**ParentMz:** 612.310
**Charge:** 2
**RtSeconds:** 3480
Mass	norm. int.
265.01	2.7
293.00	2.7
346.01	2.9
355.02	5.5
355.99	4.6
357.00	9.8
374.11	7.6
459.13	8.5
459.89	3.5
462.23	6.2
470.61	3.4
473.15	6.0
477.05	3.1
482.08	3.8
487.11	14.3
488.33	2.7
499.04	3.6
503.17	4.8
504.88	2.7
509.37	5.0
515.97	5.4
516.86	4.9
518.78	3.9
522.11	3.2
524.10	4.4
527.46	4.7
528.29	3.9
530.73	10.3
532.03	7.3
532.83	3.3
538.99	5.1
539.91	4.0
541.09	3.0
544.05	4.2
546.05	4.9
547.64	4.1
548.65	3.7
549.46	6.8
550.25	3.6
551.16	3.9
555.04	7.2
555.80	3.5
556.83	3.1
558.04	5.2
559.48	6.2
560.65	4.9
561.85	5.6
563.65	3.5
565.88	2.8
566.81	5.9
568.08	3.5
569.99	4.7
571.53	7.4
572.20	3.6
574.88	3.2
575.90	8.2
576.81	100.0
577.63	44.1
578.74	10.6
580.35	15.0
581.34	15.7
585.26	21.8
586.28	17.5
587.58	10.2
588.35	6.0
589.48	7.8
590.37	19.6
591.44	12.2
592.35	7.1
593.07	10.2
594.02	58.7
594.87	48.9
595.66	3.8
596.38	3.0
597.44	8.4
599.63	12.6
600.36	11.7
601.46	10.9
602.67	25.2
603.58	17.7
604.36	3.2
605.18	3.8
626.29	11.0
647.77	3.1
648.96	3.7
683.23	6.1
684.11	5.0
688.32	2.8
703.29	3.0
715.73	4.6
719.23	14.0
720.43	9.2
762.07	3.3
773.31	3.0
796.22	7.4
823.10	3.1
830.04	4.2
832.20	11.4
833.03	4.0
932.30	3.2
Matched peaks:
* 462.23 = y(4)
* 590.37 = y(5)
* 719.23 = y(6)
* 293.00 = b(2)
* 572.20 = y(5)-H2O
* 374.11 = b(3)-H2O
* 487.11 = b(4)-H2O
* 265.01 = a(2)
* 832.20 = y(7) or b(7)-NH3
Leading candidate: EYVIEQSLDK
Assignment confidence: 90%
Close rivals: none close
Mods: none | Calculated mass: 1222.6081 Da

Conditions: The sample was sourced from Pieris rapae rapae. Experimental condition: health: wild-caught adult male. The protease here was trypsin. Run on Orbitrap Fusion Lumos, fragmented with CID. Fragments were measured at unit resolution, so match them within 0.5 m/z.